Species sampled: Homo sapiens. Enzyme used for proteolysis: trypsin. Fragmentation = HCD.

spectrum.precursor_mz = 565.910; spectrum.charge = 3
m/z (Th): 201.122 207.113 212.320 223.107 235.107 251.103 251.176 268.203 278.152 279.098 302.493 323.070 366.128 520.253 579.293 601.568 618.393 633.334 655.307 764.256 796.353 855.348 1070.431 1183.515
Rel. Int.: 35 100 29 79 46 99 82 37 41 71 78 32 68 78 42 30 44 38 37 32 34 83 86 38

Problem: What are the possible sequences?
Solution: FSYDLSQC[+119.0041]INQMK
Match confidence: probable, 90%

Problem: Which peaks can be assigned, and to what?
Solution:
y2+: 278.152
y4+: 520.253
y5+: 633.334
y6+: 855.348
y8+: 1070.431
y9+: 1183.515
b2+: 235.107
a2+: 207.113
int. SYD: 366.128

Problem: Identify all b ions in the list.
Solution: b2.

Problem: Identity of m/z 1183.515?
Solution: For m/z 1183.515, the assignment is y9+: the last 9 residues (LSQCINQMK), charge 1+.

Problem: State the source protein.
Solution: Golgi membrane protein 1 (GOLM1, Q8NBJ4), residues 152 to 164.

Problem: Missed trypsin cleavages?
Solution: No.